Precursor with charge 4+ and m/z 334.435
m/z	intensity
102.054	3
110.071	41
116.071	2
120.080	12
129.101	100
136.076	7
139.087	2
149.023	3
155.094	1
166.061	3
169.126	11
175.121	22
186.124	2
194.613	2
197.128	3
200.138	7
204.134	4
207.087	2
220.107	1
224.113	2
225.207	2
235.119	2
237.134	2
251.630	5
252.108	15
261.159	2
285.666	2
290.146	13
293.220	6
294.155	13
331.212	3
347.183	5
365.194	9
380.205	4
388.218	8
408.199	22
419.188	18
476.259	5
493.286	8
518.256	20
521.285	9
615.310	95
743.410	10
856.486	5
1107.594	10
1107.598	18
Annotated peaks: y1+ (175.121), y2+ (290.146), y3+ (419.188), y4+ (518.256), y5+ (615.310), y6+ (743.410), y7+ (856.486), y9+ (1107.594), b4+ (365.194), b4-H2O+ (347.183), a3+ (200.138), PV internal (197.128), HN-CO internal (224.113), VH internal (237.134), HN internal (252.108), GVH internal (294.155), GVHN internal (408.199), HNIK internal (493.286), imm(E) (102.054), imm(H) (110.071)
Leading candidate: AGVHNIKPVEDR
Confidence in the match: confident, 99%
Modified residues: none
Intensity explained: 60%
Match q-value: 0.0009
Measured neutral mass: 1333.711 Da
Order taken from the database: A1-V3

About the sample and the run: Proteins were digested with trypsin.